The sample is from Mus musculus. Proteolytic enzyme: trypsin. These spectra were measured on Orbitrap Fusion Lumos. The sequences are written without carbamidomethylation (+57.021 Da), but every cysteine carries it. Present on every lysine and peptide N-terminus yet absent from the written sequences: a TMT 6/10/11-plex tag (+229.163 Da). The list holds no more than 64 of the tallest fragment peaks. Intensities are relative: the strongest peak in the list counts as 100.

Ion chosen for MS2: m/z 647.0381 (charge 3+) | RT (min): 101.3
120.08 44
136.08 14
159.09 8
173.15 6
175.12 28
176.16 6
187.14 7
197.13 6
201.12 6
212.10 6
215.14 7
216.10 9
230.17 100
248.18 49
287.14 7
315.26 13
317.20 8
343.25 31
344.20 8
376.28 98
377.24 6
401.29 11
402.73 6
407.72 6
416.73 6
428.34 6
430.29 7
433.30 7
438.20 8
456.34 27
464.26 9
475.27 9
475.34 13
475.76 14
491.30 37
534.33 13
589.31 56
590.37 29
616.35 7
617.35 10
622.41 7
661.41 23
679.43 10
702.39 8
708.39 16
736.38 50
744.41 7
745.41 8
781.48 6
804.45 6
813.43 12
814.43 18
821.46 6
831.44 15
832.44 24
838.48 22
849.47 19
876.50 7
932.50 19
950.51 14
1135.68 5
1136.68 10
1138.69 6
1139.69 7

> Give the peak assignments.
376.28 [y1] | 491.30 [y2] | 590.37 [y3] | 661.41 [y4] | 876.50 [y6] | 317.20 [b1] | 475.27 [b3] | 589.31 [b4] | 736.38 [b5] | 849.47 [b6] | 950.51 [b7] | 832.44 [b6-NH3] | 932.50 [b7-H2O] | 708.39 [a5] | 187.14 [LT-CO internal] | 197.13 [LT-H2O internal] | 201.12 [LS internal] | 215.14 [LT internal] | 216.10 [SQ internal] | 287.14 [SQA internal] | 120.08 [immonium F] | 230.17 [whole tag]

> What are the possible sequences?
1. STGNFLTLSQAVDK, 0.99

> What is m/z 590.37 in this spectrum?
At m/z 590.37: y3, corresponding to the last 3 residues (VDK), charge 1+.

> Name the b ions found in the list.
b1, b3, b4, b5, b6 and b7.